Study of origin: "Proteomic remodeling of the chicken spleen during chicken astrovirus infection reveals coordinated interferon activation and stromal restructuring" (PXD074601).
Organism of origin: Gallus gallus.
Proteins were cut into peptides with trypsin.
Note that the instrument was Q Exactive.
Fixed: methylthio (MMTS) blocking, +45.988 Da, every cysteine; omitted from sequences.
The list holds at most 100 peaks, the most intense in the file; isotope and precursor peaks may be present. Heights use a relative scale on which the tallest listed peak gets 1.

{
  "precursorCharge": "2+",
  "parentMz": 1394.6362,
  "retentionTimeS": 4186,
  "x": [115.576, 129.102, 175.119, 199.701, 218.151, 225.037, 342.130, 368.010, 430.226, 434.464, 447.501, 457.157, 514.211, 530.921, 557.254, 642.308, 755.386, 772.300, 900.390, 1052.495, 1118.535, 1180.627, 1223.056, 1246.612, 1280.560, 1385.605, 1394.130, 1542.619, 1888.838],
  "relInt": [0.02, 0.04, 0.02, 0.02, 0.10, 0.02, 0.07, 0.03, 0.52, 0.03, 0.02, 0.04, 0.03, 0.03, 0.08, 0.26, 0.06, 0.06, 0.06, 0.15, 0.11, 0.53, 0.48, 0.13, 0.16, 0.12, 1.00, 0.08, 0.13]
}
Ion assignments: 129.102 [y1-H2O]; 218.151 [y2]; 342.130 [internal DPE]; 430.226 [y4]; 457.157 [internal DDPE]; 557.254 [internal PEDSK]; 642.308 [y6]; 755.386 [y7]; 772.300 [b7]; 900.390 [b8]; 1052.495 [y18++]; 1118.535 [y10]; 1223.056 [y21++]; 1246.612 [y11]; 1280.560 [y22++]; 1385.605 [p-H2O++]; 1542.619 [b13]; 1888.838 [y16]
Putative peptide: IDDPEDSKPEDWDKPEHIPDPDAK
Probability correct: 90%
Precursor mass error: +2.4 ppm | Share of listed intensity explained: 60% | Cleavages seen: 11 of 23 | Observed mass: 2787.258 Da | Stretches of unproven order: I1-D2, P4-D6, P9-D13, P15-H17, P19-D20, P21-D22, A23-K24